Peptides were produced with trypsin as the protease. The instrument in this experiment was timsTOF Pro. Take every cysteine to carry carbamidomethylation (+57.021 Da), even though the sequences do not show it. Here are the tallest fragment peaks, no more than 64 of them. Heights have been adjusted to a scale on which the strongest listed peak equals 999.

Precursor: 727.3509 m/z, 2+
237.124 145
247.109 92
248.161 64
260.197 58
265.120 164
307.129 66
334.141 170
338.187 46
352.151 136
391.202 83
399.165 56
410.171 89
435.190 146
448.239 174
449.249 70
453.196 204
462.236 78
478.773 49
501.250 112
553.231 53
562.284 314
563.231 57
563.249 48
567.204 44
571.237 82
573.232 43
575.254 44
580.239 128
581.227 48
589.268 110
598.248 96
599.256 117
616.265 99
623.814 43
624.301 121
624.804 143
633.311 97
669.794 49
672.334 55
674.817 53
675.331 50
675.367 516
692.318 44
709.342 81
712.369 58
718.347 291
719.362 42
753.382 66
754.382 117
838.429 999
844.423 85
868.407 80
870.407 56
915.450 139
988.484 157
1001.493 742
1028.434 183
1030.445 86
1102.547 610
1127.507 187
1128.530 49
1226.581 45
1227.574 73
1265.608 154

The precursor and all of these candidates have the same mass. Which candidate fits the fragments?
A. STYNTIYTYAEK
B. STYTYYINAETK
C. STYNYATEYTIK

Answer B: STYTYYINAETK. Matched b and y ions: 5 for A, 14 for B and 6 for C.

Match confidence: 99%
Ions assigned:
  838.429 y(7)+
  1001.493 y(8)+
  1102.547 y(9)+
  675.367 y(6)+
  562.284 y(5)+
  718.347 parent-H2O++
  453.196 b(4)+
  448.239 y(4)+
  334.141 b(3)-H2O+
  265.120 int. TY
  1265.608 y(10)+
  435.190 b(4)-H2O+
  237.124 int. TY-CO
  624.804 y(10)-H2O++ M+1
  352.151 b(3)+
  624.301 y(10)-H2O++
  501.250 y(8)++
  616.265 b(5)+
  633.311 y(10)++
  598.248 b(5)-H2O+
  247.109 int. TY-H2O
  462.236 int. YINA
  248.161 y(2)+
  674.817 y(11)-H2O++
  338.187 y(6)++